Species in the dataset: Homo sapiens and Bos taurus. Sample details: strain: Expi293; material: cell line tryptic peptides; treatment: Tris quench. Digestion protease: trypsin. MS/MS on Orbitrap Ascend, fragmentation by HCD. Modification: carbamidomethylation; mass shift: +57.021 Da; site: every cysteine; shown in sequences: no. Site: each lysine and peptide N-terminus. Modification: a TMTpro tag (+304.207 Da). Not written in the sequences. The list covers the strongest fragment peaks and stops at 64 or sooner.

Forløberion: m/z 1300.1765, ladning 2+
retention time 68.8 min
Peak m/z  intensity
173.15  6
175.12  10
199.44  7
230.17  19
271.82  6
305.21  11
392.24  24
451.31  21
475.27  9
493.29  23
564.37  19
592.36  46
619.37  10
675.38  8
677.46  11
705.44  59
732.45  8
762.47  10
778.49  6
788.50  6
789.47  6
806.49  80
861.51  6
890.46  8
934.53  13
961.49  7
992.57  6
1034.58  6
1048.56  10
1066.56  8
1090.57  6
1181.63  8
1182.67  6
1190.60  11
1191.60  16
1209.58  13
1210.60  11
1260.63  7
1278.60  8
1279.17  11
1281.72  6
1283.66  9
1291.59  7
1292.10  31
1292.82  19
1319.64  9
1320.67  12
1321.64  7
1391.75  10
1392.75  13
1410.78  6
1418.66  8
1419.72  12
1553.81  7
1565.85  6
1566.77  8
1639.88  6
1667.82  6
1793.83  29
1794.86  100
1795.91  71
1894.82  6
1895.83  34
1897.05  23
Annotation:
- 175.12: y(1) +R
- 675.38: y(6)
- 890.46: y(8) +SQ
- 961.49: y(9) +A
- 1190.60: y(11) +TQ
- 1319.64: y(12) +E
- 392.24: b(1) +S
- 493.29: b(2) +T
- 592.36: b(3) +V
- 705.44: b(4) +L
- 806.49: b(5) +T
- 1034.58: b(7) +PM
- 1391.75: b(10)-H2O
- 305.21: cleaved tag
- 1392.75: b(10)-H2O M+1
Likeliest peptide: STVLTPMFVETQASQGTLQTR (fair); else STVLTPMFVETQASQSTLQAR (speculative)
Different peptides fit this precursor.
Measured neutral mass: 2598.338 Da